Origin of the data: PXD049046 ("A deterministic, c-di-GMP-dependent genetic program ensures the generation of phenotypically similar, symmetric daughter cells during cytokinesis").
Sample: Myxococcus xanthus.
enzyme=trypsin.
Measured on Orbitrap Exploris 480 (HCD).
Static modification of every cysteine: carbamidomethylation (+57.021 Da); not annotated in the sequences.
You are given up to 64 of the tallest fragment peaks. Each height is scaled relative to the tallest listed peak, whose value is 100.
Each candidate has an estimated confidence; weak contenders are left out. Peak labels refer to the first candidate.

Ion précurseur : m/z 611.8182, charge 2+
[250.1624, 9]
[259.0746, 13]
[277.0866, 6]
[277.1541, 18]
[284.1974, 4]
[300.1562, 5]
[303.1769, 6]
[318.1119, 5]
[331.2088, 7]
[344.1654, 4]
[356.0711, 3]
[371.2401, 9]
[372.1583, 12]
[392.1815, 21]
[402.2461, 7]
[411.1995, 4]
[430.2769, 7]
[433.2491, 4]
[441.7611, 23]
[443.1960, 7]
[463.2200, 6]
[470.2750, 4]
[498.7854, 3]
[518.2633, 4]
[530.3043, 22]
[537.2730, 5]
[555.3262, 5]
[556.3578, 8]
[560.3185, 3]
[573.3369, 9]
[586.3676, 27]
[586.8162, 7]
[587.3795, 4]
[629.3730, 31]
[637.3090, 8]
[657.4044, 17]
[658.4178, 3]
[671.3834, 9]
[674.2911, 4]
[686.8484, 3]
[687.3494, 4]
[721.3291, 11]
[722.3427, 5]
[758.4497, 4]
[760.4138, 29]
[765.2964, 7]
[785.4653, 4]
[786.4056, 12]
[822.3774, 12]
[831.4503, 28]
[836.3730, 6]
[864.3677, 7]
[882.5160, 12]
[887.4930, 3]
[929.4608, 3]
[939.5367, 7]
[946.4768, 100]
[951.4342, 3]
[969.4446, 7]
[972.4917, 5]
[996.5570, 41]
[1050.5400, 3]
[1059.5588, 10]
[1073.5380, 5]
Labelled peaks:
303.1769  y2
402.2461  y3
530.3043  y4
629.3730  y5
760.4138  y6
831.4503  y7
946.4768  y8
1059.5588  y9
277.1541  b2
392.1815  b3
463.2200  b4
300.1562  internal LDA
318.1119  internal DAM
Top hit: YLDAMVQVQR, 0.99
Elemental formula: C53H87N15O16S; Theoretical neutral mass: 1221.6176 Da; Precursor mass error: +3.5 ppm; Share of listed intensity explained: 42%; Cleavages seen: 8 of 9; Protein: histidine kinase (HNV28_06340, A0A7Y4IF64); Measured neutral mass: 1221.622 Da